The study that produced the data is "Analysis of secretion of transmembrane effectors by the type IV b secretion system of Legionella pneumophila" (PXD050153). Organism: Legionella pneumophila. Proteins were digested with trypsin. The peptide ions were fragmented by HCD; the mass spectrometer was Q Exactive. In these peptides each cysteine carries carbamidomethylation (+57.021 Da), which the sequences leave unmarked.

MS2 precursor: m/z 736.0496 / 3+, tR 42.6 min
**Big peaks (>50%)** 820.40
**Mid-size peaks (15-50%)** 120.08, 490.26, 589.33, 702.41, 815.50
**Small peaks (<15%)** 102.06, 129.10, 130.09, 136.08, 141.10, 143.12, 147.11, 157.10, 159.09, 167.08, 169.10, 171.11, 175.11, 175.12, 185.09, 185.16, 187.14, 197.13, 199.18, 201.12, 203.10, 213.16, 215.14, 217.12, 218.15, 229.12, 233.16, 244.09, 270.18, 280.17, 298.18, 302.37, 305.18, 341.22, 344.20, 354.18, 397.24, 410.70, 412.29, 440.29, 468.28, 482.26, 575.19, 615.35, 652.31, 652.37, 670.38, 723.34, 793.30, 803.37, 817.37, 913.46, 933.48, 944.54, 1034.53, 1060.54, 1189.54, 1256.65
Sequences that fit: {"TTPSIVAFTDDNEILVGQSAK": "99%"}
Modifications: none
Calculated monoisotopic mass: 2205.1165 Da
Bond coverage: 10 of 20
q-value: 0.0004
Protein match: Chaperone protein DnaK (dnaK, O32482)
Residues: 35-55
Taxon: Legionella pneumophila
Neutral mass: 2205.127 Da
Residues the ladder does not order: P3-A7, F8-N12, G17-Q18
Peak annotations: 102.06 = imm. E, 120.08 = imm. F, 129.10 = y1-18, 130.09 = y1-17, 147.11 = y1, 175.11 = a2, 185.09 = b2-18, 201.12 = y2-17, 203.10 = b2, 218.15 = y2, 280.17 = int PSI-18, 298.18 = int PSI, 305.18 = y3, 397.24 = int PSIV, 468.28 = int PSIVA, 482.26 = b5-18, 490.26 = y5, 589.33 = y6, 615.35 = int PSIVAF, 652.37 = b7-18, 670.38 = b7, 702.41 = y7, 815.50 = y8, 944.54 = y9
Probable co-eluting peptide: VAVGLTEDQFITIPAGQYER (3+), giving 171.11 = b2, 175.12 = y1, 270.18 = b3, 440.29 = b5, 652.31 = y5, 723.34 = y6, 820.40 = y7, 913.46 = b9, 933.48 = y8, 1034.53 = y9, 1060.54 = b10